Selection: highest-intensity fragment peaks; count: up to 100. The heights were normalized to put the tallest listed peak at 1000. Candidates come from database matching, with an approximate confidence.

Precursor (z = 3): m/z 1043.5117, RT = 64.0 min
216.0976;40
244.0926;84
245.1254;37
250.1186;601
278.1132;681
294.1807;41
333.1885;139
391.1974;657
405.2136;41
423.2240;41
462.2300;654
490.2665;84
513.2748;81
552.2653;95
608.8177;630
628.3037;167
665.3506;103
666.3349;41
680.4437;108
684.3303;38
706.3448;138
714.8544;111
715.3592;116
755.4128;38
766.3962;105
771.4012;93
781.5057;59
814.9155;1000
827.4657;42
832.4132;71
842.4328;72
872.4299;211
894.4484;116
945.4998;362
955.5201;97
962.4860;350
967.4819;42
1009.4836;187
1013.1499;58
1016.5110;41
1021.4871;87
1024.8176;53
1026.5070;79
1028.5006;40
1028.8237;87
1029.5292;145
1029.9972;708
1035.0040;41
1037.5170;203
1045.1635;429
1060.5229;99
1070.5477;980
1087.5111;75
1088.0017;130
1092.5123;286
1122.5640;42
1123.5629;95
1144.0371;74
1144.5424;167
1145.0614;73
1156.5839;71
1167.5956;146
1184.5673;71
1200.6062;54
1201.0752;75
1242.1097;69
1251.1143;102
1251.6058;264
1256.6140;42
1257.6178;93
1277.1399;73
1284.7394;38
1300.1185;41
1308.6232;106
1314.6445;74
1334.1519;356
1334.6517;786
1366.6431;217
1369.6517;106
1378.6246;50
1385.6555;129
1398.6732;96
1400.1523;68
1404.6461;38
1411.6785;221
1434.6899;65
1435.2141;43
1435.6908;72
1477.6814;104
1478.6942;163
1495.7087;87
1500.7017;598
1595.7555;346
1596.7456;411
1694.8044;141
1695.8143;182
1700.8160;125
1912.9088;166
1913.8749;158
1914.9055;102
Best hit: GE(+57.02)LRDTILDWEDSLPDRDLALADEASR, probability 55%; else (+57.02)-GELRDTILDWEDSLPDRDLALADEASR, probability 5%; else other, probability 40%
Too few site-determining ions to place the modification firmly.
Observed mass: 3127.513 Da
What each peak is (first sequence):
- y3, 333.1885
- y4, 462.2300
- y8, 832.4132
- y9, 945.4998
- y10, 1060.5229
- y11++, 608.8177
- y12++, 666.3349
- y13++, 714.8544
- y14++, 771.4012
- y15++, 814.9155
- y16++, 872.4299
- y18++, 1029.9972
- y19++, 1087.5111
- y20++, 1144.0371
- y21++, 1200.6062
- y22++, 1251.1143
- y23++, 1308.6232
- y25+++, 962.4860
- b2, 244.0926
- b4, 513.2748
- b5, 628.3037
- b7, 842.4328
- b8, 955.5201
- b9, 1070.5477
- b10, 1256.6140
- b11, 1385.6555
- b12, 1500.7017
- b14, 1700.8160
- b16, 1912.9088
- b17++, 1035.0040
- b18++, 1092.5123
- b20++, 1184.5673
- b23++, 1334.1519
- b24++, 1398.6732
- b26++, 1477.6814
- y2-NH3, 245.1254
- y12-NH3, 1314.6445
- y13-NH3, 1411.6785
- y13-NH3++, 706.3448
- y18-NH3++, 1021.4871
- y22-H2O++, 1242.1097
- y23-NH3++, 1300.1185
- y25-NH3++, 1434.6899
- b11-H2O++, 684.3303
- a2, 216.0976
- precursor-H2O+++, 1037.5170
- y13++ isotope, 715.3592
- y20++ isotope, 1144.5424
- y22++ isotope, 1251.6058
- b23++ isotope, 1334.6517

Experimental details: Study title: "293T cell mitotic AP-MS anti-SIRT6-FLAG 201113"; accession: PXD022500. In terms of species, the sample is from Homo sapiens. Conditions of this sample: strain: HEK293T; material: cells; treatment: paclitaxel (mitotic arrest); time: mitosis; medium: DMEM with 10% fetal bovine serum; extract: anti-FLAG immunoprecipitation, in-gel digest. Enzyme used for proteolysis: trypsin. Run on Q Exactive HF, fragmented with HCD.